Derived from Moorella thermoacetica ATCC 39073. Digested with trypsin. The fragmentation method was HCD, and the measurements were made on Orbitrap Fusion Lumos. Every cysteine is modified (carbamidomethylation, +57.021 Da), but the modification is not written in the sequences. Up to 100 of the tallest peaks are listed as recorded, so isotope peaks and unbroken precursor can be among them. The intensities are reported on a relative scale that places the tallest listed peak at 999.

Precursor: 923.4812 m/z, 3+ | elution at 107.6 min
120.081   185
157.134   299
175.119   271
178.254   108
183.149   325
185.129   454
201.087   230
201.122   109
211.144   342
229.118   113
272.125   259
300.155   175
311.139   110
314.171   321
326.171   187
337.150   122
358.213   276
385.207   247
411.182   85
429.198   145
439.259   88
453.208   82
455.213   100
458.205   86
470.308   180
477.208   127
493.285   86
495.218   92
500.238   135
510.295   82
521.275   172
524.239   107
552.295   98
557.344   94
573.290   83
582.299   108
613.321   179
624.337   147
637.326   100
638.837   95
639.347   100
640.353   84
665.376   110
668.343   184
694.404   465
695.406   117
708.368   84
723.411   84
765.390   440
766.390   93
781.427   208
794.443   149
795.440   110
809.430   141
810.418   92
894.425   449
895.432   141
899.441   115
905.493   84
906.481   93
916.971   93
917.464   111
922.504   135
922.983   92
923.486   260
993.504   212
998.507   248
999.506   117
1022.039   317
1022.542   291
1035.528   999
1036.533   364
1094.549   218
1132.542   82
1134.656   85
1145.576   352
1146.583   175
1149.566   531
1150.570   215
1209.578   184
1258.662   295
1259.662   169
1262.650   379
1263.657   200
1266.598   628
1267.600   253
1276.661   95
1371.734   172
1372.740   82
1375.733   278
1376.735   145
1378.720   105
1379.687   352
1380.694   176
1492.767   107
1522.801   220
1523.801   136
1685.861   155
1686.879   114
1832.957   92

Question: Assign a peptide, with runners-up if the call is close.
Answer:
#1 EPQGTVPHAVFLIIGDTVEGALAYDR | 99%

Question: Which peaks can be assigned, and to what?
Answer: 175.12 y1; 453.21 y3; 524.24 y4; 637.33 y5; 708.37 y6; 765.39 y7; 894.43 y8; 993.50 y9; 1094.55 y10; 1209.58 y11; 1266.60 y12; 1379.69 y13; 1492.77 y14; 582.30 b11^2; 1276.66 b12; 638.84 b12^2; 1262.65 y24-H2O^2; 337.15 b3-H2O; 495.22 b5-H2O; 899.44 b9-H2O; 998.51 b10-H2O; 1145.58 b11-H2O; 573.29 b11-H2O^2; 1258.66 b12-H2O; 1371.73 b13-H2O; 1022.04 b20-H2O^2; 923.49 precursor^3; 552.30 int PHAVF; 665.38 int PHAVFL; 120.08 imm(F); 766.39 y7+i; 895.43 y8+i; 999.51 b10-H2O+i; 1022.54 b20-H2O^2+i; 1146.58 b11-H2O+i; 1259.66 b12-H2O+i; 1267.60 y12+i; 1372.74 b13-H2O+i; 1380.69 y13+i
Further peaks fit a co-eluting peptide: IAEALDIPIFYFLLNPEDHSPVVR, charge 3, m/z 923.49; its peaks: 185.13 b2; 314.17 b3; 385.21 b4; 470.31 y4; 557.34 y5; 613.32 b6; 694.40 y6; 809.43 y7; 1035.53 y9; 1149.57 y10; 1375.73 y12; 1522.80 y13; 1685.86 y14